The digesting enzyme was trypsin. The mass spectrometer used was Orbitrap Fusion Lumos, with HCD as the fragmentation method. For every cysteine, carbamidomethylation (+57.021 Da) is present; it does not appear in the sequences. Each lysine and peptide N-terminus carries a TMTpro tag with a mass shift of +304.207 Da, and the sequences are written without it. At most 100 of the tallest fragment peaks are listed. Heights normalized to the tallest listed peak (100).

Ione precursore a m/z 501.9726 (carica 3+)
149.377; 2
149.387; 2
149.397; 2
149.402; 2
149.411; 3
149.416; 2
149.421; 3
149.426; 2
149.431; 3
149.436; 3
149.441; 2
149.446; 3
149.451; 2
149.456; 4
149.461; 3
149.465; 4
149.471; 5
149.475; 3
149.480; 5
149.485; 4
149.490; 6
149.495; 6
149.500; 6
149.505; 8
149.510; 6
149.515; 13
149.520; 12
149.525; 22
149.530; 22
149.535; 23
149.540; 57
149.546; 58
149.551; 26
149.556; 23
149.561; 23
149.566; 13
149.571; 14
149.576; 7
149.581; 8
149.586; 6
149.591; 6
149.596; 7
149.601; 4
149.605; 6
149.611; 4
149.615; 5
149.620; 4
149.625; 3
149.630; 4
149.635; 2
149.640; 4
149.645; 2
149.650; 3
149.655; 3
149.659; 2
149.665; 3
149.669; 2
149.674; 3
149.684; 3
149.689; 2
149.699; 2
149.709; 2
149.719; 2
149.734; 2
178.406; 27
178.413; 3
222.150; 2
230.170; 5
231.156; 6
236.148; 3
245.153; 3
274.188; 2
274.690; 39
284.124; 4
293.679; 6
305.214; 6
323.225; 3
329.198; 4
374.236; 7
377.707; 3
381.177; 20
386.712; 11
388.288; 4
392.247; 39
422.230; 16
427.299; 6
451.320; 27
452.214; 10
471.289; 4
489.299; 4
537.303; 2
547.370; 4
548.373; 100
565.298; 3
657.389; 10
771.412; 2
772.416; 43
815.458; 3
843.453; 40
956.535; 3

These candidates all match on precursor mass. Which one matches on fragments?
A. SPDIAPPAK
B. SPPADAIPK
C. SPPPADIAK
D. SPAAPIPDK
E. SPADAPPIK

Option B: SPPADAIPK.

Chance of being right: 0.99
Annotated peaks:
- y2^2, 274.690
- int(PAD), 284.124
- intact tag, 305.214
- int(PPAD), 381.177
- b1, 392.247
- y1, 451.320
- int(PPADA), 452.214
- b2-H2O, 471.289
- b2, 489.299
- y2, 548.373
- int(PPADAI), 565.298
- b4, 657.389
- b5, 772.416
- a6, 815.458
- b6, 843.453
- b7, 956.535